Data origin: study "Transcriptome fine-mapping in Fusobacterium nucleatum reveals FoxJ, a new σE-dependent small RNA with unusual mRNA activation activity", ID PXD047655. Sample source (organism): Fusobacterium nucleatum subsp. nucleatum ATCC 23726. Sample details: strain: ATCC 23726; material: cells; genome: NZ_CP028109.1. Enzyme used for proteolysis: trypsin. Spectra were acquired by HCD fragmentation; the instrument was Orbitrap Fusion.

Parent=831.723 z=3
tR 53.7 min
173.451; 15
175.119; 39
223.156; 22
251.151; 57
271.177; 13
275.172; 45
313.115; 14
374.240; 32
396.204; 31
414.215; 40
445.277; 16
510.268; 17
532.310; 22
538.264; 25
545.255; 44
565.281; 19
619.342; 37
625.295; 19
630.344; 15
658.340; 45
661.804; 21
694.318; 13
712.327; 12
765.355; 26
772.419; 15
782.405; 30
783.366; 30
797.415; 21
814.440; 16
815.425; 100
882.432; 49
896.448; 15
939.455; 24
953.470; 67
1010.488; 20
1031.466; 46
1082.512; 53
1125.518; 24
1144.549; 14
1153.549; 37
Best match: ASELHSSAVGADNTAEGNYSSAVGAK
P(correct): 0.99
Mods: none; Calculated mass: 2492.1415 Da; Matched intensity: 59%; Backbone bonds with an ion: 18 of 25; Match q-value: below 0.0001; Protein: Hep/Hag repeat protein (HMPREF0397_2100, D5RFW5)
Marked peaks: 275.172 y3; 374.240 y4; 445.277 y5; 532.310 y6; 619.342 y7; 782.405 y8; 896.448 y9; 953.470 y10; 1082.512 y11; 1153.549 y12; 538.264 b5; 625.295 b6; 712.327 b7; 783.366 b8; 882.432 b9; 939.455 b10; 1010.488 b11; 1125.518 b12; 694.318 b7-H2O; 765.355 b8-H2O; 661.804 b14-H2O^2; 510.268 a5; 223.156 LH-CO internal; 251.151 LH internal